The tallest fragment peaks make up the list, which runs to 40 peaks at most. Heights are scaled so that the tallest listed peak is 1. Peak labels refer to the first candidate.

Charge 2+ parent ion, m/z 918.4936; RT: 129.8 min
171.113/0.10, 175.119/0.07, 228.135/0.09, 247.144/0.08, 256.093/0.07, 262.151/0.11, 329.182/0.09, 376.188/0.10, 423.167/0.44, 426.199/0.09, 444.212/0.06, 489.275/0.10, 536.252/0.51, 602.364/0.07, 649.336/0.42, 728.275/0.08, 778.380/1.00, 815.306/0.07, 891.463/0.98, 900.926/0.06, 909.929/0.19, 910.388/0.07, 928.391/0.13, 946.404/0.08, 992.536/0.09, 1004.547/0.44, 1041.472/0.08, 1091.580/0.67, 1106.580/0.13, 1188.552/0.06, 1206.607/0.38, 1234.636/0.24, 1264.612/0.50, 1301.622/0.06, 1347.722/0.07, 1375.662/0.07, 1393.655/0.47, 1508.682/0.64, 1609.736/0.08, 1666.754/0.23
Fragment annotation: 175.119 is y1; 247.144 is b2; 376.188 is b3; 489.275 is b4; 602.364 is b5; 992.536 is y8; 1106.580 is y9; 1234.636 is b10; 1347.722 is b11
ID: VFELIQNGWFLSQVR (0.90)
PTMs: none
Calculated monoisotopic mass: 1834.9730 Da
Precursor error: -0.2 ppm
Bonds covered: 9 of 14
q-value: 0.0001
Protein match: Alpha-1B-glycoprotein (A1bg, Q19LI2)

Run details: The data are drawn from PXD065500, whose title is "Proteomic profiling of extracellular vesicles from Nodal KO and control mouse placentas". Taxonomy: Mus musculus. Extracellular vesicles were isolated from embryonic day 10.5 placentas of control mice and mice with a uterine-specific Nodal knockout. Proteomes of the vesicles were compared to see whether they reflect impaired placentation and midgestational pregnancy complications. Sample details: material: placental extracellular vesicles; time: embryonic day 10.5; extract: size exclusion chromatography EVs, gel band. Digestion enzyme: trypsin. What were the spectra measured on? Orbitrap Fusion.